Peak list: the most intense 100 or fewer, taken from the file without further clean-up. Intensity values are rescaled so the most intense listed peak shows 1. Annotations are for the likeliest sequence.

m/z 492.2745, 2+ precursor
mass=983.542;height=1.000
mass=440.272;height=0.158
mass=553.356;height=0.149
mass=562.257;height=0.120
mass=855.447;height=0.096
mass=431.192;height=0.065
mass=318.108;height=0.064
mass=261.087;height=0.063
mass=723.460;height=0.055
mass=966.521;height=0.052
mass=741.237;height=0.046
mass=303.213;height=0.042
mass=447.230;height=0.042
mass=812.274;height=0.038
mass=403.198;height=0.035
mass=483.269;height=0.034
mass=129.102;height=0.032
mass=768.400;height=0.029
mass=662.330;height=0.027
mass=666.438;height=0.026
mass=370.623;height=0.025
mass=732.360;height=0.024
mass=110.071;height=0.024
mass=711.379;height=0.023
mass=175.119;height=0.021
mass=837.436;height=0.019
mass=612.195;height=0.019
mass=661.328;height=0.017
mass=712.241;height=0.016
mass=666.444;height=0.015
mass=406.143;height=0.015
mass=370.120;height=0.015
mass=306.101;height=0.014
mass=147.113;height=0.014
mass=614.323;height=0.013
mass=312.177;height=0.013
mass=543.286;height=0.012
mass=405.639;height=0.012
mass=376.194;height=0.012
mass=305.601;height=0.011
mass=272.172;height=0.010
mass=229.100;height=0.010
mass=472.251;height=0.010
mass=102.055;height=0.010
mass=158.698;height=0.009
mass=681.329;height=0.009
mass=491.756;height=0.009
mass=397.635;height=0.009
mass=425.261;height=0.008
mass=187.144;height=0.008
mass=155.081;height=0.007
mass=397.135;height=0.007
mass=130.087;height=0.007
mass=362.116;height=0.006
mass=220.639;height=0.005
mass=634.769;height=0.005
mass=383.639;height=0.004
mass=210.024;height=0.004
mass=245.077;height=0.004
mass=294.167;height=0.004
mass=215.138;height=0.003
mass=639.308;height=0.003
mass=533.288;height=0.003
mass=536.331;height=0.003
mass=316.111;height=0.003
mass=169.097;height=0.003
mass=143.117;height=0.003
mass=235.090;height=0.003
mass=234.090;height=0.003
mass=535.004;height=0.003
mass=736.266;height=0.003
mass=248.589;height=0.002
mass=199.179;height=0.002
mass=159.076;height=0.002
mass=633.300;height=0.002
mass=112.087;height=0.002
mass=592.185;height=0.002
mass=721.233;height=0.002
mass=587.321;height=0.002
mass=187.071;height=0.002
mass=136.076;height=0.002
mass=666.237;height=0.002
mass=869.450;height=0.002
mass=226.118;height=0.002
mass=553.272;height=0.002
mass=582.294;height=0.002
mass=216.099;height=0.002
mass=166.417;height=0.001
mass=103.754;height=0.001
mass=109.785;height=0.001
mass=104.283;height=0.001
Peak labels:
147.113: y(1) +K
303.213: y(2) +R
440.272: y(3) +H
553.356: y(4) +I
666.438: y(5) +L
723.460: y(6) +G
261.087: b(2) +YN[Ammonia-loss]
318.108: b(3) +G
431.192: b(4) +L
681.329: b(6) +IH
837.436: b(7) +R
129.102: y(1)-H2O
130.087: y(1)-NH3
536.331: y(4)-NH3
403.198: a(4)
483.269: parent-H2O++
983.542: parent
110.071: immonium H
112.087: immonium R-NH3
136.076: immonium Y
Top candidate: YN[Ammonia-loss]GLIHRK
Assignment confidence: 0.75

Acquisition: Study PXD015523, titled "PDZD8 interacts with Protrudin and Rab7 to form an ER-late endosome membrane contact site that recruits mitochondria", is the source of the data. Biological source: Homo sapiens. Conditions of this sample: strain: HCT116; material: cells; treatment: DSP crosslinking; extract: immunoprecipitation, on-bead tryptic digest. Proteins were proteolysed with trypsin. Recorded on Q Exactive Plus. Multiply charged fragments may be listed at their singly charged m/z, since the data were charge-deconvoluted.